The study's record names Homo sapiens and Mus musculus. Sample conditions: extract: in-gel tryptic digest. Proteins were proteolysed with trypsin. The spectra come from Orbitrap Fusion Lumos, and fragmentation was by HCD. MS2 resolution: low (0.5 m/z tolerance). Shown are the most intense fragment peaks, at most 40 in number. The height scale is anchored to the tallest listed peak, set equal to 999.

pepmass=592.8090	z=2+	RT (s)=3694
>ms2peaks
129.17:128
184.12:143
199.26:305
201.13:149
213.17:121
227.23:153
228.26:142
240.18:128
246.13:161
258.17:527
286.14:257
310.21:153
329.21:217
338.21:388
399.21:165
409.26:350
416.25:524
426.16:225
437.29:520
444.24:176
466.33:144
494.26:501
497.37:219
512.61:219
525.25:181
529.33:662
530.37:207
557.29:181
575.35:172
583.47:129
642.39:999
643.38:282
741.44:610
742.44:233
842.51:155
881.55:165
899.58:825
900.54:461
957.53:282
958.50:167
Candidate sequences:
#1 GC[+125.0477]GTVLLSGPR - 99%
Molecular formula: C50H85N15O16S
Error: +1.3 ppm
Intensity explained: 59%
Cleavages seen: 7 of 10
Organism: Homo sapiens
Observed mass: 1183.603 Da
Fragment annotation: 258.17 [a2], 286.14 [b2], 329.21 [y3], 399.21 [y4-NH3], 416.25 [y4], 426.16 [b4-H2O], 444.24 [b4], 525.25 [b5-H2O], 529.33 [y5], 530.37 [y5 isotope], 642.39 [y6], 643.38 [y6 isotope], 741.44 [y7], 742.44 [y7 isotope], 842.51 [y8], 881.55 [y9-H2O], 899.58 [y9], 900.54 [y9 isotope]